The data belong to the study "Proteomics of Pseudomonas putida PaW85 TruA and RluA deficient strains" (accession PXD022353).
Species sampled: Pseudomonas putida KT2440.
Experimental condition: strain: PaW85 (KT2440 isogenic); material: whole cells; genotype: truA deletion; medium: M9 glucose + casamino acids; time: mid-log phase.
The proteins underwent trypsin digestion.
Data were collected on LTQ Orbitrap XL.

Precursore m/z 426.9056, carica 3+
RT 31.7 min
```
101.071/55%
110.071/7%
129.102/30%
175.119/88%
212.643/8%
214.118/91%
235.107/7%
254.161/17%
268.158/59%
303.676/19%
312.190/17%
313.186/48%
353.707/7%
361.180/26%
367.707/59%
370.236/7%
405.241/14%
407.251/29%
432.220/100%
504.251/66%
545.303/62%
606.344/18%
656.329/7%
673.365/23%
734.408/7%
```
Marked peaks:
- y1, 175.12
- y3, 361.18
- y4, 432.22
- y5, 545.30
- y6, 673.37
- b3, 407.25
- b4^2, 268.16
- b5, 606.34
- b5^2, 303.68
- b6, 734.41
- b6^2, 367.71
- y6-17, 656.33
- int AQL, 313.19
- imm. Q, 101.07
- imm. H, 110.07
Best candidate: LRHQAQLAADR (99%)
Modified residues: none | Monoisotopic mass: 1277.6953 Da | Mass error: -0.2 ppm | Intensity explained: 70% | From protein: 5-aminopentanamidase (davA, Q88QV2) | Position in protein: 22-32 | Protein's organism: Pseudomonas putida